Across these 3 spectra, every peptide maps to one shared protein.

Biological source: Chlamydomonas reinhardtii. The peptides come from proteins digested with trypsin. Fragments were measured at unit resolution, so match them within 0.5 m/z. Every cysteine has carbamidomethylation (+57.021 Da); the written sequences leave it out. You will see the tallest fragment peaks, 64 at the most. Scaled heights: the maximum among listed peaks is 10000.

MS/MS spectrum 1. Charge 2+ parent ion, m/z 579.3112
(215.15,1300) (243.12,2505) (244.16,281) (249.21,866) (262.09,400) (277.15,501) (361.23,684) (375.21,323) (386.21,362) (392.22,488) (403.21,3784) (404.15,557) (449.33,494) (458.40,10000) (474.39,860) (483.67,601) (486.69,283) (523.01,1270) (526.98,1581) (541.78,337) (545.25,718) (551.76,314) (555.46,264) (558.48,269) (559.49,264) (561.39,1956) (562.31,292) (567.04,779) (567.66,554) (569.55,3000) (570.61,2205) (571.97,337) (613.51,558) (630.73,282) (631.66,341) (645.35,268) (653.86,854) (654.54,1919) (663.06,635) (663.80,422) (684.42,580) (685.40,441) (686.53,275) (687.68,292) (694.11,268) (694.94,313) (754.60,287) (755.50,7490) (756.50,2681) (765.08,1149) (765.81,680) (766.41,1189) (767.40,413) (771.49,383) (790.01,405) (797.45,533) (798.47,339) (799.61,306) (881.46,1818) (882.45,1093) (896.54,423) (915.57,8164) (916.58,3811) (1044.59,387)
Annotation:
215.15 → a2
243.12 → b2
262.09 → y2
361.23 → y3
375.21 → a3
403.21 → b3
404.15 → b3 isotope
458.40 → y8++
474.39 → y4
523.01 → y9++
684.42 → b6
755.50 → y7
756.50 → y7 isotope
797.45 → b7
798.47 → b7 isotope
896.54 → b8
915.57 → y8
916.58 → y8 isotope
1044.59 → y9
Peptide matches:
1) IECPLALVDK (prob. 99%)

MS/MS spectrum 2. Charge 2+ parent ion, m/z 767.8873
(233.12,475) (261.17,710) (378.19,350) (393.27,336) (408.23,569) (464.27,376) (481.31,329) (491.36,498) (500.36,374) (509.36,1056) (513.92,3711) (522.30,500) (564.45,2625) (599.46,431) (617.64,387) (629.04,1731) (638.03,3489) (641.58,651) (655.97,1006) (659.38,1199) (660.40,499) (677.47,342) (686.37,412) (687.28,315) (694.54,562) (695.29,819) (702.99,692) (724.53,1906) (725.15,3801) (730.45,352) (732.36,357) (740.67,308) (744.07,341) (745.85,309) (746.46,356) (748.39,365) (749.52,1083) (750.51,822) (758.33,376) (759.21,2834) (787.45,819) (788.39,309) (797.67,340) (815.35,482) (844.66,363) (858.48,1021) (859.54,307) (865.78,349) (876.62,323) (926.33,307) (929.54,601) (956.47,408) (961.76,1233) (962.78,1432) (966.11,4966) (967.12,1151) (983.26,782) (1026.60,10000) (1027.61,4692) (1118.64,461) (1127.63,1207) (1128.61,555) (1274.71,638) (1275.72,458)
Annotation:
261.17 → b2
393.27 → y3
408.23 → b3
481.31 → a4
491.36 → b4-H2O
509.36 → b4
513.92 → y9++
522.30 → y4
564.45 → y10++
629.04 → y11-H2O++
638.03 → y11++
659.38 → y5
660.40 → y5 isotope
677.47 → b6
694.54 → y12++
730.45 → b7-H2O
748.39 → b7
759.21 → parent-H2O++
787.45 → y6
788.39 → y6 isotope
858.48 → y7
876.62 → b8
929.54 → y8
1026.60 → y9
1027.61 → y9 isotope
1127.63 → y10
1128.61 → y10 isotope
1274.71 → y11
1275.72 → y11 isotope
Peptide matches:
1) FLFTPAAQHEFAR (prob. 99%)

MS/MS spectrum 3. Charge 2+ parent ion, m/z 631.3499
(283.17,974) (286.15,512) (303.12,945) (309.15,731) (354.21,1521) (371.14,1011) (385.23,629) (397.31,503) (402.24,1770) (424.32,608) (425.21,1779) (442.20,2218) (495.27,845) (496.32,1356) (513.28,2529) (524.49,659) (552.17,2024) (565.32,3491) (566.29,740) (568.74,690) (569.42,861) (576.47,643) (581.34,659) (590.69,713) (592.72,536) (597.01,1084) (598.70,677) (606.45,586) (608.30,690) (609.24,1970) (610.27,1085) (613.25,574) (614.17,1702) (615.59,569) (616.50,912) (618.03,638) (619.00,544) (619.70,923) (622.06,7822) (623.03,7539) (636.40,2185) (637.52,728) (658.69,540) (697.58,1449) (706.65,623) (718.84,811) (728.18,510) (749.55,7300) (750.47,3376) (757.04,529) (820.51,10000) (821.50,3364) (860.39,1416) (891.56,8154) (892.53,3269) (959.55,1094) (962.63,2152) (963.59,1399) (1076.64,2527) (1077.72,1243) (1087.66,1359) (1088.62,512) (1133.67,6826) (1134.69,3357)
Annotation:
283.17 → b3-NH3
286.15 → y2-NH3
303.12 → y2
354.21 → b4-NH3
371.14 → b4
385.23 → y3-NH3
402.24 → y3
424.32 → b5-H2O
425.21 → b5-NH3
442.20 → b5
495.27 → b6-H2O
496.32 → b6-NH3
513.28 → b6
565.32 → y4
566.29 → y4 isotope
608.30 → b7-H2O
622.06 → parent-H2O++
636.40 → y5
637.52 → y5 isotope
697.58 → b8
749.55 → y6
750.47 → y6 isotope
820.51 → y7
821.50 → y7 isotope
860.39 → b9
891.56 → y8
892.53 → y8 isotope
959.55 → b10
962.63 → y9
963.59 → y9 isotope
1076.64 → y10
1077.72 → y10 isotope
1087.66 → b11
1088.62 → b11 isotope
1133.67 → y11
1134.69 → y11 isotope
Peptide matches:
1) KGNAAALAYVQR (prob. 99%)

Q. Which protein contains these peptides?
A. Chloroplast sulfate-binding protein (Sbp, Q6QJE0).

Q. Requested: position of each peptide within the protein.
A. KGNAAALAYVQR (285-296), IECPLALVDK (354-363), FLFTPAAQHEFAR (382-394).

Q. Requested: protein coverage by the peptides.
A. Residue count: 35 covered of 467 total (7%).